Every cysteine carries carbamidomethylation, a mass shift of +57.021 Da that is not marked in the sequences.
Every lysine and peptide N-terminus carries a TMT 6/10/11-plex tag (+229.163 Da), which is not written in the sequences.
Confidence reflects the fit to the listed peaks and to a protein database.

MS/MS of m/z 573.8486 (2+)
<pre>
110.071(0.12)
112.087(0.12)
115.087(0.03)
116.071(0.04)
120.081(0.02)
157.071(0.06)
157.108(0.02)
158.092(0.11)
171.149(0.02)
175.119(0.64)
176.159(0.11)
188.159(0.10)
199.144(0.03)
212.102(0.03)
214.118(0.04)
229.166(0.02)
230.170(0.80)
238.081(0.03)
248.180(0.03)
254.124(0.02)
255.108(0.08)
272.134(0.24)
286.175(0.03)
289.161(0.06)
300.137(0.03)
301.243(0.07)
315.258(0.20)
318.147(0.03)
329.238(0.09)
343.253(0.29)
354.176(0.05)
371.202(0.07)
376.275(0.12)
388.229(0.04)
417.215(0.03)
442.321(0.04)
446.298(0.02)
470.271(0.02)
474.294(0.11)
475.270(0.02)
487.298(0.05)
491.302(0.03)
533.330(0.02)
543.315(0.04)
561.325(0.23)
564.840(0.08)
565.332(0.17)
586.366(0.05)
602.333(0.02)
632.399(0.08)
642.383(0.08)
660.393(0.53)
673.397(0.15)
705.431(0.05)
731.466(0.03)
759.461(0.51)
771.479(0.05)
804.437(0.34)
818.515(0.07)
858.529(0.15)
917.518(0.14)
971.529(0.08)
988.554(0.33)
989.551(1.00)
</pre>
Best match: LMSVVVNR - 0.99
PTMs: only the fixed ones; Mass error: +2.9 ppm; Intensity explained: 66%; Order not shown by the fragments: none
Ions assigned: 230.170 = cleaved tag; 175.119 = y1; 660.393 = b4; 759.461 = b5; 804.437 = y7; 343.253 = b1; 272.134 = y2-NH3; 561.325 = b3; 315.258 = a1; 565.332 = parent-NH3^2+; 858.529 = b6; 673.397 = y6; 112.087 = imm R-NH3; 158.092 = y1-NH3; 474.294 = b2; 632.399 = a4; 642.383 = b4-H2O; 564.840 = parent-H2O^2+; 371.202 = y3-NH3; 289.161 = y2; 487.298 = y4; 586.366 = y5; 214.118 = int. VN; 388.229 = y3; 543.315 = b3-H2O; 417.215 = int. MSVV; 731.466 = a5; 286.175 = int. SVV; 318.147 = int. MSV; 300.137 = int. MSV-H2O; 199.144 = int. VV; 171.149 = int. VV-CO; 470.271 = y4-NH3; 446.298 = a2; 157.108 = y1-H2O; 533.330 = a3

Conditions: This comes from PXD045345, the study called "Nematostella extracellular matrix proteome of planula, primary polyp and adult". Organism of origin: Nematostella vectensis. Experimental condition: material: decellularized mesoglea (extracellular matrix). Enzymatic digestion was performed using trypsin. Measurements were performed with Q Exactive as the instrument.